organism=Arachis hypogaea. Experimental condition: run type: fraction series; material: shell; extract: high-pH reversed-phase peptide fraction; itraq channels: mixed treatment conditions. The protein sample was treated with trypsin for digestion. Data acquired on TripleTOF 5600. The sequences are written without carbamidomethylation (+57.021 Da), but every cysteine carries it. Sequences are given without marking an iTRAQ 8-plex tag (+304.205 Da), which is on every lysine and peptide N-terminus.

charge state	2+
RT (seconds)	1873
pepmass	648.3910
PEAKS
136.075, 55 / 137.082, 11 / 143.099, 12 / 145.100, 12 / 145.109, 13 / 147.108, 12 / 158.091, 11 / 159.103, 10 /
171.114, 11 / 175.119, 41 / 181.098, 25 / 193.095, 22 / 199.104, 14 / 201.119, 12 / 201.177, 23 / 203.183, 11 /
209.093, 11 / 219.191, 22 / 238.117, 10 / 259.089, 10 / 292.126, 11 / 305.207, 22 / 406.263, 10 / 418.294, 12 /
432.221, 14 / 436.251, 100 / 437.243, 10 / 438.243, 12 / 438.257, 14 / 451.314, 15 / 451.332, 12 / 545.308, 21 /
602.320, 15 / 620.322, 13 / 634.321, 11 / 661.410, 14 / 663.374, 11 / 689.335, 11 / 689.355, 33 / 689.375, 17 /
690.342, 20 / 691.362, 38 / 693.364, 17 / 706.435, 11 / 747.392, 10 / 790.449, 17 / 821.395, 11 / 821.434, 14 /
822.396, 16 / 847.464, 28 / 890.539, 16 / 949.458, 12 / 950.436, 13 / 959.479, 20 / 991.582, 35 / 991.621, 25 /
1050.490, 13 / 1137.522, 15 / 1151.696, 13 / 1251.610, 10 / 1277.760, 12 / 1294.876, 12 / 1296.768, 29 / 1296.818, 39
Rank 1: TALAFVTLR
Reliability: 0.90
Close rivals: -
Mods: only the fixed ones | Calculated monoisotopic mass: 1294.7916 Da | Cleavages seen: 4 of 8
Fragment annotation: [(158.091, "y1-NH3"), (175.119, "y1"), (406.263, "b1"), (661.410, "b4"), (706.435, "y6"), (890.539, "y8")]